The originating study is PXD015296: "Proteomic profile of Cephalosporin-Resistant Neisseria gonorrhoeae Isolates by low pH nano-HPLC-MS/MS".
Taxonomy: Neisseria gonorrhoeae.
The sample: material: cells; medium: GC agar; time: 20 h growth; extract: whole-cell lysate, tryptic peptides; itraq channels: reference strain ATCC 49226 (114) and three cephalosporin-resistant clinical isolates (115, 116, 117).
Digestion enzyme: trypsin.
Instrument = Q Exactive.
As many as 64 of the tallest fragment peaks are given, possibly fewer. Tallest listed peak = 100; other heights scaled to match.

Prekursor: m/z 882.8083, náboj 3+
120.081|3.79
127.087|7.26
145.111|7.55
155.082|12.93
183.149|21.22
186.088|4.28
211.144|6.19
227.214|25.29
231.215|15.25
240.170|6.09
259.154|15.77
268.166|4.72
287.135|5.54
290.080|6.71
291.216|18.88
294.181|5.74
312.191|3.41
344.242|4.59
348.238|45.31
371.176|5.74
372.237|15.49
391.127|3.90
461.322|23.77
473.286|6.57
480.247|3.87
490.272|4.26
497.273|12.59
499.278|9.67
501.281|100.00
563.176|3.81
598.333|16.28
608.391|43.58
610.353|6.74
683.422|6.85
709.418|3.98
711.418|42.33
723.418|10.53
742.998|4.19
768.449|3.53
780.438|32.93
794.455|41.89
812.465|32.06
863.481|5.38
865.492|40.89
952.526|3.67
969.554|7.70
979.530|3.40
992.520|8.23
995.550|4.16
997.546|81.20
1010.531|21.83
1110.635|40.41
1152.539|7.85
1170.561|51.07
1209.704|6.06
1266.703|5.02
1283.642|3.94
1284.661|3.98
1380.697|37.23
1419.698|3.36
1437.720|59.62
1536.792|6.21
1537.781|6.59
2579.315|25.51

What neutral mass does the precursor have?
2645.403 Da, which is the difference m/z − 1.00728 multiplied by 3.

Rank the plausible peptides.
* (+144.10)-NIEPLTANIVGPIC(+57.02)ETGDFLGK(+144.10) 99%

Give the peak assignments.
immonium F 120.081, int. GP-28 127.087, intact tag 145.111, int. GP 155.082, int. PL-28 183.149, int. AN 186.088, int. PL 211.144, b1 259.154, int. GPI 268.166, int. TAN 287.135, int. C(+57.02)E 290.080, y1 291.216, int. PLT-18 294.181, int. PLT 312.191, a2 344.242, y2 348.238, int. PIC(+57.02) 371.176, b2 372.237, int. C(+57.02)ET 391.127, y3 461.322, a3 473.286, int. PLTAN 497.273, b3 501.281, b4 598.333, y4 608.391, a5 683.422, b5 711.418, y5 723.418, y6 780.438, b6-18 794.455, b6 812.465, y7-18 863.481, b7-18 865.492, a8 969.554, b8-18 979.530, y8-18 992.520, b8 997.546, y8 1010.531, b9 1110.635, y9 1170.561, b10 1209.704, y10 1283.642, y11 1380.697, y12-18 1419.698, y12 1437.720, y13 1536.792

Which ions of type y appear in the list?
y1, y2, y3, y4, y5, y6, y8, y9, y10, y11, y12 and y13.

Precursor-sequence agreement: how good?
Theory gives m/z 882.8066; the error is then +2.0 ppm.

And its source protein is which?
Diaminopimelate decarboxylase (lysA, A0AB38HPL0), residues 321 to 342; it is shared, with other genes numbering 1.

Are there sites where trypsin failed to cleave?
It has none.